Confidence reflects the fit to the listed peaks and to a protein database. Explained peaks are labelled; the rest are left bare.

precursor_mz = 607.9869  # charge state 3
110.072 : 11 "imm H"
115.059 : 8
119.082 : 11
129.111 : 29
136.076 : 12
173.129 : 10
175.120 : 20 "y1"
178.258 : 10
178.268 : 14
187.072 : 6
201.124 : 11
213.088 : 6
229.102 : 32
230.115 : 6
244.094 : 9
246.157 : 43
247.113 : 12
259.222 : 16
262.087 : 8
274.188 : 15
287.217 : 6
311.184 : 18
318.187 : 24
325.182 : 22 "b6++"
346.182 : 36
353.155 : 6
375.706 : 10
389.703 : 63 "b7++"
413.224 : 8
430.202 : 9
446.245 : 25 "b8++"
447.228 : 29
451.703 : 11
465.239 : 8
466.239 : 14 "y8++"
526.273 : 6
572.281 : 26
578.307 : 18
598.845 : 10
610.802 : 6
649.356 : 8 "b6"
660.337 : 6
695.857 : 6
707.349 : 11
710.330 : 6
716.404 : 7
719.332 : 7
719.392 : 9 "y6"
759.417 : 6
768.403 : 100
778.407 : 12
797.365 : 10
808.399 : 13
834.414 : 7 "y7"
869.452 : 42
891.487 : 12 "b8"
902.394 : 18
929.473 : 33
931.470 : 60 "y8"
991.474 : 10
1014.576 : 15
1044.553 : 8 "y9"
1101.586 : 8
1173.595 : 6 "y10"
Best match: GRGQLHELPDQLATMR (90%)
Precursor error: +4.0 ppm | Explained intensity: 25% | Bond coverage: 6 of 15 | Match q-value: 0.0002 | Protein match: Acetolactate synthase, large subunit protein (Thiamine pyrophosphate-dependent enzyme) (ilvB, Q2JZ22) | Observed mass: 1820.939 Da | Residues the ladder does not order: G1-H6, Q11-M15

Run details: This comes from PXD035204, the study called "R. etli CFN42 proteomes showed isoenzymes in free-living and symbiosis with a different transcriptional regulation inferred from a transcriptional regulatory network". Source species: Rhizobium etli CFN 42. Conditions of this sample: strain: CFN42; material: bacteroids from root nodules; setting: symbiosis with Phaseolus vulgaris; time: 18 days post-inoculation. The proteins underwent trypsin digestion. For these measurements the instrument was LTQ and fragmentation was done by HCD.